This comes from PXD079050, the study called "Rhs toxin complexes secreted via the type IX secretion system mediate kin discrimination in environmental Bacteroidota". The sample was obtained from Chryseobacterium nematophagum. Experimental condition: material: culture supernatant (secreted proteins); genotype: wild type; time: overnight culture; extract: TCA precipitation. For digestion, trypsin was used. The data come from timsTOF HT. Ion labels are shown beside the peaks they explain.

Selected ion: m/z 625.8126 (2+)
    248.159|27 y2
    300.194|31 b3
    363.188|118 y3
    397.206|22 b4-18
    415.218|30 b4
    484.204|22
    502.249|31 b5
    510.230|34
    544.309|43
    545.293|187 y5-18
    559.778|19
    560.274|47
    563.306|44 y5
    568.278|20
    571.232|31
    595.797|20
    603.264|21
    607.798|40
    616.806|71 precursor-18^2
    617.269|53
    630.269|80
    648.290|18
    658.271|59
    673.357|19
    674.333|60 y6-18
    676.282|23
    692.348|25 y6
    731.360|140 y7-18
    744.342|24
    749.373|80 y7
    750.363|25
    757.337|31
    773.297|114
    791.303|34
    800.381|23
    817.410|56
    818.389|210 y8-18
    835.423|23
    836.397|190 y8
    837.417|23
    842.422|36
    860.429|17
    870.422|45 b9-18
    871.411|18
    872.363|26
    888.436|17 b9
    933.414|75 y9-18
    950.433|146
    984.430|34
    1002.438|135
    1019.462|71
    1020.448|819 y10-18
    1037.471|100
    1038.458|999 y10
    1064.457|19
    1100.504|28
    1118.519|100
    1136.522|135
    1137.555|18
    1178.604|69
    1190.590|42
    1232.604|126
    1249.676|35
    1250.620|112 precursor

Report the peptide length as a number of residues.
Residue count: 12.

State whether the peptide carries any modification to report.
Yes, report deamidation on N10.

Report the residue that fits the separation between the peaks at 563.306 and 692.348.
The peaks are 129.042 apart, matching glutamate (E) with residue mass 129.043.

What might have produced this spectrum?
IVSDSGETVN[+0.9840]TK
How sure: confident, 98%
Other candidates: none close

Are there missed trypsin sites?
Zero.

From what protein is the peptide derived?
T9SS C-terminal target domain-containing protein (D1631_00675, A0A3M7TED3), residues 641 to 652 (not unique: other genes encoding it, 1).